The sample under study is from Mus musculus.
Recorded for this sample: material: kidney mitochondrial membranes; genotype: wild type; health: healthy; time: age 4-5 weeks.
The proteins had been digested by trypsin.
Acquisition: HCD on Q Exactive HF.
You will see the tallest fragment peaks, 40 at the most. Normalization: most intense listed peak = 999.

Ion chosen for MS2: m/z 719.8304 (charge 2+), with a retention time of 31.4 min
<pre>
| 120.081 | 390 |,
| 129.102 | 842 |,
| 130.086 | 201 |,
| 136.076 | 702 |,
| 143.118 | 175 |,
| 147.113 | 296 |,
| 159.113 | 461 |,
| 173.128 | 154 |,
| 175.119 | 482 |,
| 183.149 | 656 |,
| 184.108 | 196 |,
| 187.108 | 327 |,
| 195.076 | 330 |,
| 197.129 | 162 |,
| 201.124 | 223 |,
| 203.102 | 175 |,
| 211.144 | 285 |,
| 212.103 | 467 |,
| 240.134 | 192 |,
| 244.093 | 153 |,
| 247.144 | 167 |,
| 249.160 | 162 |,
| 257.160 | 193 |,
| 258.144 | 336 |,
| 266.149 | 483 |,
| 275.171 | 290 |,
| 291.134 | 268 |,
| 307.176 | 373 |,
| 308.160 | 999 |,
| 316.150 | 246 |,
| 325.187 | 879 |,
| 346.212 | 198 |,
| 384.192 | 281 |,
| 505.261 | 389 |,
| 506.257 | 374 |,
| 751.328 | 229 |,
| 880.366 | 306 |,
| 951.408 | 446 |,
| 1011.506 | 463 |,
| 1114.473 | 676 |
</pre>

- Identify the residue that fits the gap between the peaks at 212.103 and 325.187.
  The separation is 113.084, consistent with leucine or isoleucine (L/I) at residue mass 113.084.

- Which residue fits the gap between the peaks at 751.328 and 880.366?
  A gap of 129.038 fits glutamate (E), residue mass 129.043.

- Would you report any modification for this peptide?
  Negative.

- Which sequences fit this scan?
    NPIYAEMDTEQK, almost certain

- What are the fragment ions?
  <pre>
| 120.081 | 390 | none,
| 129.102 | 842 | y1-H2O,
| 130.086 | 201 | y1-NH3,
| 136.076 | 702 | immonium Y,
| 143.118 | 175 | none,
| 147.113 | 296 | y1,
| 159.113 | 461 | none,
| 173.128 | 154 | none,
| 175.119 | 482 | none,
| 183.149 | 656 | int(PI-CO),
| 184.108 | 196 | a2,
| 187.108 | 327 | none,
| 195.076 | 330 | b2-NH3,
| 197.129 | 162 | none,
| 201.124 | 223 | none,
| 203.102 | 175 | none,
| 211.144 | 285 | int(PI),
| 212.103 | 467 | b2,
| 240.134 | 192 | none,
| 244.093 | 153 | none,
| 247.144 | 167 | none,
| 249.160 | 162 | none,
| 257.160 | 193 | y2-H2O,
| 258.144 | 336 | y2-NH3,
| 266.149 | 483 | none,
| 275.171 | 290 | y2,
| 291.134 | 268 | none,
| 307.176 | 373 | b3-H2O,
| 308.160 | 999 | b3-NH3,
| 316.150 | 246 | none,
| 325.187 | 879 | b3,
| 346.212 | 198 | none,
| 384.192 | 281 | none,
| 505.261 | 389 | y4,
| 506.257 | 374 | none,
| 751.328 | 229 | y6,
| 880.366 | 306 | y7,
| 951.408 | 446 | y8,
| 1011.506 | 463 | none,
| 1114.473 | 676 | y9
</pre>

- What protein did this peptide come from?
  Low-density lipoprotein receptor-related protein 2 (Lrp2, A2ARV4), residues 4603 to 4614.

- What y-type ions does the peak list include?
  y1, y2, y4, y6, y7, y8 and y9.